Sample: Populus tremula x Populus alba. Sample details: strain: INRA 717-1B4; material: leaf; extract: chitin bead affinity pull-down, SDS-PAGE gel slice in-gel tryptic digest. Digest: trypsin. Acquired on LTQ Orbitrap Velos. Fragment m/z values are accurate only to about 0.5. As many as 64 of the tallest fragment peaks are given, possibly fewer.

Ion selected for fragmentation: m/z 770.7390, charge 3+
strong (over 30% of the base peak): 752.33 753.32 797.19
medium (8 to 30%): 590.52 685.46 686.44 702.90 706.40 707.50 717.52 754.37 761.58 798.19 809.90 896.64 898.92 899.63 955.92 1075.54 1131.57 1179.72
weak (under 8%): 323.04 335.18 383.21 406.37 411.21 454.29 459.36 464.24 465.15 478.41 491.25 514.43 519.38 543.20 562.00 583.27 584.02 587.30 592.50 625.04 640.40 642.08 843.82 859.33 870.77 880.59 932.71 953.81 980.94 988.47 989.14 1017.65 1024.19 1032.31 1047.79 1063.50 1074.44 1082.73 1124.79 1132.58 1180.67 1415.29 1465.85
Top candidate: LSSILGFGINEPWVDYLASTK
Match confidence: 99%
Error: +0.4 ppm
Intensity explained: 27%
Bond coverage: 6 of 20
Source protein: magnesium chelatase (D5086_0000090600, A0A4U5QIH9)
Residues: 906-926
Measured neutral mass: 2309.195 Da
Order taken from the database: L1-I4, G6-E11, P12-Y16, S19-K21
Peak assignments: 335.18 is y3+ | 406.37 is y4+ | 519.38 is y5+ | 1179.72 is y10+ | 590.52 is y10++ | 898.92 is y16++ | 955.92 is y17++ | 514.43 is b5+ | 1131.57 is b11+ | 702.90 is y12-H2O++ | 383.21 is b4-H2O+ | 797.19 is y14++ or y7+ | 896.64 is y8+ or b16++ | 1132.58 is b11+ iso1 | 1180.67 is y10+ iso1